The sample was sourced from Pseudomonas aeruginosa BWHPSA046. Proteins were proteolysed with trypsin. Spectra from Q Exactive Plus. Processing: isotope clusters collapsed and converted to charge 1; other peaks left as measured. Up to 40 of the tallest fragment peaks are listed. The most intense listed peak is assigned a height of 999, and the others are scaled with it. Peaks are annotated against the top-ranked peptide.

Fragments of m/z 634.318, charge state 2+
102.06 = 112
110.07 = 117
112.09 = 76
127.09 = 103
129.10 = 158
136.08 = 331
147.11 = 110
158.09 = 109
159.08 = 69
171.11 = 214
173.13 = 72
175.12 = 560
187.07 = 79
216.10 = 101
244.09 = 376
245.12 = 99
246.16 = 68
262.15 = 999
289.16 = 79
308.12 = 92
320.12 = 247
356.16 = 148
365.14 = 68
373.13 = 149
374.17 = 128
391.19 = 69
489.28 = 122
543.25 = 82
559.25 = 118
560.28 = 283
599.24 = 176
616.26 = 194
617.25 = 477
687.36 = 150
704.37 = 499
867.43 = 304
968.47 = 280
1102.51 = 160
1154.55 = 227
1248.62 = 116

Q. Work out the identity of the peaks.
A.
ion	m/z
y1 +R	175.12
y2 +N	289.16
y4 +TV	489.28
y6 +SQ	704.37
y7 +Y	867.43
y8 +T	968.47
y10 +GE	1154.55
b2 +IG	171.11
y1-NH3	158.09
imm. E	102.06
imm. R-NH3	112.09
imm. Y	136.08

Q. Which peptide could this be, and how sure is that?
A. {"IGETYSQTVNR": "99%"}